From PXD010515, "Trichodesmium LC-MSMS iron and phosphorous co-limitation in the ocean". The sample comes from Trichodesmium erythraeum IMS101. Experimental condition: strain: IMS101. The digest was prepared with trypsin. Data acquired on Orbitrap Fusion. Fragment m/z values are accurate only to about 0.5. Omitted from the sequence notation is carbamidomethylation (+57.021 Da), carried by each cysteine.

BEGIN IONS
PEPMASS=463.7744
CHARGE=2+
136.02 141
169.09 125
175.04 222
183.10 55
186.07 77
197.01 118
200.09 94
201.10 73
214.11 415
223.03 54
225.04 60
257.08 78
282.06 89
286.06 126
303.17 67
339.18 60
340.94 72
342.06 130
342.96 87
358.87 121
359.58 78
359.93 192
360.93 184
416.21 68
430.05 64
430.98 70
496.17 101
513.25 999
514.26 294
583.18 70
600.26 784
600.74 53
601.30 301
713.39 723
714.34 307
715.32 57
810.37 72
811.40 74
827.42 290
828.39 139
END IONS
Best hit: VNLSPIQR
Match probability: 99%
Calculated mass: 925.5345 Da
Bonds covered: 7 of 7
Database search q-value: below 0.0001
Species: Trichodesmium erythraeum
Residues the ladder does not order: none
Fragment assignments:
513.25 → y4
600.26 → y5
713.39 → y6
214.11 → b2
714.34 → y6 isotope
514.26 → y4 isotope
827.42 → y7
175.04 → y1
828.39 → y7 isotope
286.06 → y2-NH3
197.01 → b2-NH3
496.17 → y4-NH3
257.08 → y4^2
186.07 → a2
810.37 → y7-NH3
583.18 → y5-NH3
416.21 → y3
303.17 → y2